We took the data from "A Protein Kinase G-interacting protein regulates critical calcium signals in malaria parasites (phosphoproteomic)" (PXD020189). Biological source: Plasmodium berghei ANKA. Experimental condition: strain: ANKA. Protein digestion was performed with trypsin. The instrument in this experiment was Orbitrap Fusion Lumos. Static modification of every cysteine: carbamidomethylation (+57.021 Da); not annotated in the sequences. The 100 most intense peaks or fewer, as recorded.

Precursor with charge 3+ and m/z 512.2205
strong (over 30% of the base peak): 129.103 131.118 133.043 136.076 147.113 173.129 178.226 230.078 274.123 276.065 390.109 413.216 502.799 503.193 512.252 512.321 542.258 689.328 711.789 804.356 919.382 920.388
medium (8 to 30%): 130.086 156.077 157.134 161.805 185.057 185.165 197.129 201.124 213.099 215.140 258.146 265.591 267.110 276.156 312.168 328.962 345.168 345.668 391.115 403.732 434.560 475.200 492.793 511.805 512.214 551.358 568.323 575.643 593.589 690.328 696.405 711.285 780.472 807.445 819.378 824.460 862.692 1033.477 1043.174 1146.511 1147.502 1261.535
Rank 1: ICDNLDDFEHEK (secure)
Formula: C64H95N17O25S
Calculated mass: 1533.6406 Da
Bonds covered: 11 of 11
Protein's organism: Plasmodium berghei
Peak labels:
  147.113 y1
  276.156 y2
  413.216 y3
  542.258 y4
  689.328 y5
  345.168 y5^2+
  804.356 y6
  919.382 y7
  1146.511 y9
  1261.535 y10
  711.285 y11^2+
  274.123 b2
  503.193 b4
  129.103 y1-H2O
  130.086 y1-NH3
  258.146 y2-H2O
  475.200 a4
  390.109 int CDN
  133.043 imm C(cam)
  345.668 y5^2+ iso1
  391.115 int CDN iso1
  690.328 y5 iso1
  711.789 y11^2+ iso1
  920.388 y7 iso1